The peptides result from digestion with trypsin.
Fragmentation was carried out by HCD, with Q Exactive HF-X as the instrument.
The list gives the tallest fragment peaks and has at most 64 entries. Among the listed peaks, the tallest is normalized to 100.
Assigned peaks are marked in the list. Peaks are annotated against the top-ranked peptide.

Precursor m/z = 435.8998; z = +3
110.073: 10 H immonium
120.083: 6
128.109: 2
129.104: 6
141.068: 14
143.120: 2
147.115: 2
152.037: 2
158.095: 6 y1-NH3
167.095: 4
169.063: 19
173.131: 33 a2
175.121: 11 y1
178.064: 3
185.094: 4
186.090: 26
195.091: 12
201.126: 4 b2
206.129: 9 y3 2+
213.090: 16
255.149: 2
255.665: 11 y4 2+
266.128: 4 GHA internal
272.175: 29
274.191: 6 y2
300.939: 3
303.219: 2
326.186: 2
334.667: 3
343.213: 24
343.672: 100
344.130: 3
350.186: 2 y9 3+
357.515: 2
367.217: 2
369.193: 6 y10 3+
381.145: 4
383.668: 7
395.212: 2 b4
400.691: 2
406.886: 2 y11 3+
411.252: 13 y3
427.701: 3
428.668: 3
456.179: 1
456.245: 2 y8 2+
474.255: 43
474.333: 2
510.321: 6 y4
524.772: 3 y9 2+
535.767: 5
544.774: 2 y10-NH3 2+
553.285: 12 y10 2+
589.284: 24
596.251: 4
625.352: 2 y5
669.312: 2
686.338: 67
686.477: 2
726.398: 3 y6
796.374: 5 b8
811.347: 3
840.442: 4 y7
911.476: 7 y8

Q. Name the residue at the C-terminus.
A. R = arginine.

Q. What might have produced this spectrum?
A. SIGHANTDVHVR [very strong, 99%]
Looks chimeric with: ANPDMPAR/2 at m/z 436.21, with 186.09 b2, 343.21 y3, 474.26 y4, 589.28 y5, 686.34 y6